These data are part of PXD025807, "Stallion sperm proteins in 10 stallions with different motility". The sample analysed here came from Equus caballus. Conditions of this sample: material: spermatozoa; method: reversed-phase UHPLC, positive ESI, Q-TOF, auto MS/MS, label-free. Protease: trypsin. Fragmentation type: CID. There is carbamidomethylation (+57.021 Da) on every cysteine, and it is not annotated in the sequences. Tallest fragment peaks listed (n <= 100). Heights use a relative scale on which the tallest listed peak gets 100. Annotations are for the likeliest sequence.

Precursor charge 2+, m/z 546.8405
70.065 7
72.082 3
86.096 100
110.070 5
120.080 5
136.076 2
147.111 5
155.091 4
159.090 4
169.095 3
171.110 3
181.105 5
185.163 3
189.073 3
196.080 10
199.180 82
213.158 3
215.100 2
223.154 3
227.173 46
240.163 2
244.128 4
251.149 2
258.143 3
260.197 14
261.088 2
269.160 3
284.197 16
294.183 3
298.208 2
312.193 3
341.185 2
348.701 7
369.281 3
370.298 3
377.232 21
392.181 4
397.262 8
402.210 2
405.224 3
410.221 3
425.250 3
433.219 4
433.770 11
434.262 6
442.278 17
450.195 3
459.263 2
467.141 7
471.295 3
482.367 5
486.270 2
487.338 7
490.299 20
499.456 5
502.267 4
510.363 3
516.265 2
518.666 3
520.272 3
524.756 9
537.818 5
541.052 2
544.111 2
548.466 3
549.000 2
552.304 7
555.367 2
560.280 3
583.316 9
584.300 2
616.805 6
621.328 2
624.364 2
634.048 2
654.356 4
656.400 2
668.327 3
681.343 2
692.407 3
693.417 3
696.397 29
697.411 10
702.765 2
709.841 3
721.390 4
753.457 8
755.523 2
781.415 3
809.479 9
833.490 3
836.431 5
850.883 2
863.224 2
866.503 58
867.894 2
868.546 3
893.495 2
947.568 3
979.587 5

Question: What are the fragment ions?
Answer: imm. L/I at 86.096, imm. H at 110.070, y1 at 147.111, int LG at 171.110, a2 at 199.180, int HL-CO at 223.154, b2 at 227.173, int HL at 251.149, y2 at 260.197, b3 at 284.197, y6^2 at 348.701, y3 at 397.262, y8-NH3^2 at 425.250, a5 at 482.367, y9^2 at 490.299, b5 at 510.363, y5 at 583.316, y6 at 696.397, y7 at 809.479, b8 at 833.490, y8 at 866.503, y9 at 979.587

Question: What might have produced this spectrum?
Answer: ILGLLDAHLK (99%)

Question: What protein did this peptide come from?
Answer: Elongation factor 1-gamma (EEF1G, A2Q127), residues 138 to 147; number of other genes with the same peptide: 1.

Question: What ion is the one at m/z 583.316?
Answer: m/z 583.316 is y5: the last 5 residues (DAHLK), charge 1+.

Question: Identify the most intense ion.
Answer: m/z 86.096: imm. L/I, the immonium ion of leucine or isoleucine.